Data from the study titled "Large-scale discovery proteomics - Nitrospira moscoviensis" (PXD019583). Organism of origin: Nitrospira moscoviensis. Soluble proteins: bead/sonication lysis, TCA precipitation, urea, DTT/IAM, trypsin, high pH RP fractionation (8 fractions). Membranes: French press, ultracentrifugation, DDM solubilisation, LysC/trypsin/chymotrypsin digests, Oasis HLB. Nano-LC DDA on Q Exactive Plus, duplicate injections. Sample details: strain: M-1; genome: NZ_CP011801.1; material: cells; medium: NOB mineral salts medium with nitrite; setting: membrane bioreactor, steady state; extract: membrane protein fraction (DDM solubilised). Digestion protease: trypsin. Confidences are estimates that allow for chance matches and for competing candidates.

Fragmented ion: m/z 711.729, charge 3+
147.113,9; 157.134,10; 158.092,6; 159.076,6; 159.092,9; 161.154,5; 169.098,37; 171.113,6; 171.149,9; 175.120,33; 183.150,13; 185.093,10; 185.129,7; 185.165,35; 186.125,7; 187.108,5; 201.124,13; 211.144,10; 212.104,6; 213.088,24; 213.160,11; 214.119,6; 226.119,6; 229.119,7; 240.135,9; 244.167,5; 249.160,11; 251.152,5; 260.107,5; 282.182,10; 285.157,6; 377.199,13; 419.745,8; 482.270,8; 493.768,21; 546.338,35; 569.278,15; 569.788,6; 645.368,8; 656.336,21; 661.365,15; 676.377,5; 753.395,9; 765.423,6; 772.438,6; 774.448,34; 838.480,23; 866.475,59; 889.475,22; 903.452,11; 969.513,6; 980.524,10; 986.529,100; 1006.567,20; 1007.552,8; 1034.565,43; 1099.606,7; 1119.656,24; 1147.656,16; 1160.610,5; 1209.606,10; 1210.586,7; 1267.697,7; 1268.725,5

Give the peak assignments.
* 157.134 = a2
* 158.092 = y1-NH3
* 169.098 = internal-PA
* 175.120 = y1
* 183.150 = internal-PL-CO
* 185.093 = internal-PD-CO
* 185.129 = b2
* 186.125 = internal-GK
* 201.124 = internal-LD-CO
* 211.144 = internal-PL
* 213.088 = internal-PD
* 229.119 = internal-LD
* 282.182 = internal-LPA
* 377.199 = b7 2+
* 482.270 = b9 2+
* 493.768 = y9 2+
* 546.338 = y5
* 656.336 = b6
* 661.365 = y6
* 753.395 = b7
* 774.448 = y7
* 838.480 = a8
* 866.475 = b8
* 889.475 = y8
* 986.529 = y9
* 1006.567 = a10
* 1034.565 = b10
* 1099.606 = y10
* 1119.656 = a11
* 1147.656 = b11
* 1267.697 = y12

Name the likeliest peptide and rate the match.
* ALDRAEPLPALPDLDSGKVR | near certain

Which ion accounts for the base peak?
m/z 986.529 is y9: the last 9 residues (PDLDSGKVR), charge 1+.